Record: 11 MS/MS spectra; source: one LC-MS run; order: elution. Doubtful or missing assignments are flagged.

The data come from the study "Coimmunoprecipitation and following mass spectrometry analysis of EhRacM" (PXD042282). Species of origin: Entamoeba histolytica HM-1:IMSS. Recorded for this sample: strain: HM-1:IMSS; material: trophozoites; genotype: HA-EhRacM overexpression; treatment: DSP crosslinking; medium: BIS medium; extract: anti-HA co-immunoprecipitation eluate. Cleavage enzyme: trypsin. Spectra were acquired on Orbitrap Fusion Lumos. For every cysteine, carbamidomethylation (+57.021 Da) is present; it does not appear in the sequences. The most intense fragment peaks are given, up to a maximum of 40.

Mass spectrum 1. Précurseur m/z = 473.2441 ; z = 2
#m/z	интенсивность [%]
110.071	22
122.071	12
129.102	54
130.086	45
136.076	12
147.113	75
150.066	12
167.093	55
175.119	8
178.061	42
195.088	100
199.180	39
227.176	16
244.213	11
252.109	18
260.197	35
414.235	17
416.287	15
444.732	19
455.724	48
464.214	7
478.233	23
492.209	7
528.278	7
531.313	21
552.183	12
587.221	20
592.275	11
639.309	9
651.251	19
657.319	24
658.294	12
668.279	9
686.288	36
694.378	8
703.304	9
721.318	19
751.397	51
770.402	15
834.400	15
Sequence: GHGYN[+0.9840]GVIK 99%
Interpreted peaks:
195.088  b2
147.113  y1
167.093  a2
129.102  y1-H2O
751.397  y7
130.086  y1-NH3
686.288  b7
260.197  y2
110.071  immonium H
531.313  y5
587.221  b6
444.732  y8^2
252.109  b3
416.287  y4
658.294  a7
136.076  immonium Y
668.279  b7-H2O
694.378  y6

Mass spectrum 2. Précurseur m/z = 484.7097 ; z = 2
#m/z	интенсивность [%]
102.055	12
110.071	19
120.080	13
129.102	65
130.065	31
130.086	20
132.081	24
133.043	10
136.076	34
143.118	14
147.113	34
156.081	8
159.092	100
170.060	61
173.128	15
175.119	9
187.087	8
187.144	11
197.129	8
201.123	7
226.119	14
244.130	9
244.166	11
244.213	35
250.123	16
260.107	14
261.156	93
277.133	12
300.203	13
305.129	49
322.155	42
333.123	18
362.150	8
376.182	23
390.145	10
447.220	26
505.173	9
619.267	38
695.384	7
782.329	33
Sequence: WYGDAN[+0.9840]NK 98%
Interpreted peaks:
159.092  immonium W
261.156  y2
129.102  y1-H2O
322.155  a2
619.267  y6
136.076  immonium Y
147.113  y1
782.329  y7
447.220  y4
376.182  y3
130.086  y1-NH3
244.130  y2-NH3

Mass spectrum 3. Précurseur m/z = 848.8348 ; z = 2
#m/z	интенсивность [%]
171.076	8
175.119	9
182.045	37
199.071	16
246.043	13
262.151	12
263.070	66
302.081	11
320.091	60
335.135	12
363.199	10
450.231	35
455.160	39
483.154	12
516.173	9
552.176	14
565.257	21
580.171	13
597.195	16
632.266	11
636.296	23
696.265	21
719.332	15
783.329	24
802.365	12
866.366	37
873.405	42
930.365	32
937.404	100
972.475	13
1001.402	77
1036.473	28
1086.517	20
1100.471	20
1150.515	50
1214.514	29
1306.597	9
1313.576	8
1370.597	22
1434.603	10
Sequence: DM[+15.9949]GYNVAM[+31.9898]MADSTSR 45%; DM[+15.9949]GYNVAMM[+31.9898]ADSTSR 40%
Interpreted peaks under the best match:
1001.402  y9
263.070  b2
320.091  b3
455.160  a4
450.231  y4
930.365  y8
1214.514  y11
636.296  y6
565.257  y5
696.265  b6
1100.471  y10
597.195  b5
199.071  b2-CH4SO
580.171  b5-NH3
483.154  b4
262.151  y2
335.135  internal GYN
632.266  b6-CH4SO
302.081  b3-H2O
1434.603  y13
363.199  y3
175.119  y1

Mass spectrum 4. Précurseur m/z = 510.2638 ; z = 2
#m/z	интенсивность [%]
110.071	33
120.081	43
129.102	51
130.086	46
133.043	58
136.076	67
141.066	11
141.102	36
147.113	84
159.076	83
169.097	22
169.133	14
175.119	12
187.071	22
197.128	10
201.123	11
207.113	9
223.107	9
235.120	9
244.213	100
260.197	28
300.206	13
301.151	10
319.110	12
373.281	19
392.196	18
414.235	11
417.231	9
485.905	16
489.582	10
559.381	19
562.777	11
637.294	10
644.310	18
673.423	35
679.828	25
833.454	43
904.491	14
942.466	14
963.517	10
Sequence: N[+0.9840]ACNSVLIK 99%
Interpreted peaks:
147.113  y1
159.076  a2
133.043  immonium C(cam)
129.102  y1-H2O
130.086  y1-NH3
833.454  y7
673.423  y6
260.197  y2
187.071  b2
373.281  y3
559.381  y5
904.491  y8
319.110  a3
414.235  internal NSVL
301.151  internal NSV
417.231  y7^2

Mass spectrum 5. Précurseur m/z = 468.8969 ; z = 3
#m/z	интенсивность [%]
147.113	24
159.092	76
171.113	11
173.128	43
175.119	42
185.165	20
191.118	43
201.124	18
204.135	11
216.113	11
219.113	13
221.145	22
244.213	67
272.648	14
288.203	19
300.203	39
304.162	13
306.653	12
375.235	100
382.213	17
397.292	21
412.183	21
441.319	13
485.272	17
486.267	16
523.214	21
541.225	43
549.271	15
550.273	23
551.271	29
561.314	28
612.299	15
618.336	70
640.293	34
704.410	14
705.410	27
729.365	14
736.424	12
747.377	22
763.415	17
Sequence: EN[+0.9840]GKEVEGWSIR 90%
Interpreted peaks:
375.235  y3
159.092  immonium W
618.336  y5
541.225  b5-H2O
173.128  internal SI-CO
175.119  y1
640.293  b6-H2O
561.314  y4
747.377  y6
412.183  b4-H2O
288.203  y2
201.124  internal SI
272.648  y4-NH3^2
729.365  y6-H2O

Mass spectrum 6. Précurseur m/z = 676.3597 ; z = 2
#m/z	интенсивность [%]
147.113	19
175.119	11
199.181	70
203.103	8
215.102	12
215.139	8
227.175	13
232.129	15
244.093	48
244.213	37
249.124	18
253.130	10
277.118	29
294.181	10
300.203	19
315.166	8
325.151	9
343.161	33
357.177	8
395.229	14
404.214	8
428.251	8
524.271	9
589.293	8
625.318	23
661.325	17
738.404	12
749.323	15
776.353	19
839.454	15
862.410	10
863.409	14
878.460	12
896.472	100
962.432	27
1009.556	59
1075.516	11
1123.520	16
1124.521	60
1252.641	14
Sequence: VN[+0.9840]QIGTLTETFK 99%
Interpreted peaks:
896.472  y8
1009.556  y9
244.093  internal N[+0.9840]Q
343.161  b3
625.318  y5
147.113  y1
249.124  internal TF
839.454  y7
395.229  y3
1252.641  y11
878.460  y8-H2O
215.102  b2
738.404  y6
294.181  y2
325.151  b3-H2O
524.271  y4
357.177  internal N[+0.9840]QI
215.139  internal TL
315.166  a3

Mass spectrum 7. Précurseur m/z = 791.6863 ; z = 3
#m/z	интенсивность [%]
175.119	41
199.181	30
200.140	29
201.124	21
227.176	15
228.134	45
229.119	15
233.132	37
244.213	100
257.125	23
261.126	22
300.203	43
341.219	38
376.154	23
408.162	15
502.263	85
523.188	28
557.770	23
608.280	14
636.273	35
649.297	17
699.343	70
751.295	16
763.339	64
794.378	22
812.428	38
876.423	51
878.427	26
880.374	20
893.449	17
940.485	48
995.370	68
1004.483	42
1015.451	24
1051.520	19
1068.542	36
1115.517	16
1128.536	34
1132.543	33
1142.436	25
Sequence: M[+31.9898]LMDIDEDFVQQINM[+15.9949]PTER 55%; MLM[+31.9898]DIDEDFVQQINM[+15.9949]PTER 30%
Interpreted peaks under the best match:
502.263  y4
699.343  y6-CH4SO
995.370  b8
763.339  y6
876.423  y7
940.485  y8-CH4SO
228.134  internal VQ
1004.483  y8
175.119  y1
812.428  y7-CH4SO
1068.542  y9-CH4SO
636.273  b5
1132.543  y9
200.140  internal VQ-CO
523.188  b4
1142.436  b9
257.125  internal QQ
557.770  y9-H2O^2
201.124  internal DI-CO
649.297  y5
751.295  b6
1115.517  y9-NH3
408.162  b3
229.119  internal DI
608.280  a5

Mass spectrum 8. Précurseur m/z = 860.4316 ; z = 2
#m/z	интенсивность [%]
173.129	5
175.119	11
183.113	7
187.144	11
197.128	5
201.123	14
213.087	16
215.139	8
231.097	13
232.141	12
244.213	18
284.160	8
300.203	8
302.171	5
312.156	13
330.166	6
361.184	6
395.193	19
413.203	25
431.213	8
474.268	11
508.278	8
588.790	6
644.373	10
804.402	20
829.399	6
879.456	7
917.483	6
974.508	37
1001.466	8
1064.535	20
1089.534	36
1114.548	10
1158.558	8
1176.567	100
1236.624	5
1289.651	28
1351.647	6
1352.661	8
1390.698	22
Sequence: ETVTLSN[+0.9840]GICGLLEGR 99%
Interpreted peaks:
1176.567  y11
974.508  y9
1089.534  y10
1289.651  y12
413.203  b4-H2O
1390.698  y13
804.402  y7
213.087  b2-H2O
201.123  internal TV
312.156  b3-H2O
231.097  b2
232.141  y2
175.119  y1
187.144  internal TL-CO
474.268  y4
644.373  y6
431.213  b4
1158.558  y11-H2O
215.139  internal TL
183.113  internal TV-H2O
917.483  y8
361.184  y3
330.166  b3
588.790  y11^2
197.128  internal TL-H2O
173.129  internal TV-CO
302.171  a3

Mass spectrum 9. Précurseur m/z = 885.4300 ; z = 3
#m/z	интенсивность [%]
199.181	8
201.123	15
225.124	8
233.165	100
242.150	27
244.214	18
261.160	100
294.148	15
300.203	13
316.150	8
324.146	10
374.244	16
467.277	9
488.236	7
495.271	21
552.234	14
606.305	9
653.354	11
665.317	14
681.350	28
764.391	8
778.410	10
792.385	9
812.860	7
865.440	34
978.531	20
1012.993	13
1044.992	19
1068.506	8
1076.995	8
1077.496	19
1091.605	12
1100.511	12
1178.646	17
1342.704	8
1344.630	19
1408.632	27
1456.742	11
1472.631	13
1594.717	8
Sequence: FLIQPFLHWPDTM[+31.9898]MTVIEEM[+15.9949]K 20%; FLIQPFLHWPDTMM[+31.9898]TVIEEM[+15.9949]K 15%
Interpreted peaks under the best match:
233.165  a2
261.160  b2
865.440  y7
681.350  internal PFLHW
1408.632  y12-CH4SO
242.150  internal IQ
495.271  internal PFLH
1044.992  y17-CH4SO^2
1077.496  y17^2+i
374.244  b3
294.148  y2
201.123  internal TV
665.317  y5
552.234  y4
1472.631  y12
324.146  internal HW
1076.995  y17^2
1594.717  y13-CH4SO
764.391  y6
488.236  y4-CH4SO

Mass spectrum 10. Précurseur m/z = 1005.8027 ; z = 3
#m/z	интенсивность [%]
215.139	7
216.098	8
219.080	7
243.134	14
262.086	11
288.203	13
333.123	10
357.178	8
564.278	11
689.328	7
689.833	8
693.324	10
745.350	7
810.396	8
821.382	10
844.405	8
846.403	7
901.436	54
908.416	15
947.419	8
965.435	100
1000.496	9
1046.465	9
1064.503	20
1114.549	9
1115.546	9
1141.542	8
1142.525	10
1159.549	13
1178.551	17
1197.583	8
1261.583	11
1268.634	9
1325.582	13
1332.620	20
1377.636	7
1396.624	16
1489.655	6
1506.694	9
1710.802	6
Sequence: LENTGLDTSDLFAEIAMN[+0.9840]VGTQEM[+15.9949]ELR as its M+1 isotope 85%
Interpreted peaks:
243.134  b2
288.203  y2
1159.549  b11
564.278  y4
821.382  y6
1142.525  b11-NH3
693.324  y5
1046.465  b10
1506.694  b14
1141.542  b11-H2O
357.178  b3
844.405  b8
215.139  a2

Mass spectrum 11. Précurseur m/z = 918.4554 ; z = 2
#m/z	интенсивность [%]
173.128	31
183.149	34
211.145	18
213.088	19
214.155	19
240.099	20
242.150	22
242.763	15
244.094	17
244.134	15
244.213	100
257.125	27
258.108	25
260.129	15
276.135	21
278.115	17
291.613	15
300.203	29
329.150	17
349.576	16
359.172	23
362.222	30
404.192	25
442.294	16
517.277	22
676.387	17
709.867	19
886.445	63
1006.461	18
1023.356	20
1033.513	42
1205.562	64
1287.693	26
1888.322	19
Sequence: IFQQ[+0.9840]IGDFPFNSFFK 25%; IFQ[+0.9840]QIGDFPFNSFFK 20%; IFQQIGDFPFNSFFK as its M+1 isotope 10%
Interpreted peaks under the best match:
1205.562  y10
886.445  y7
1033.513  y8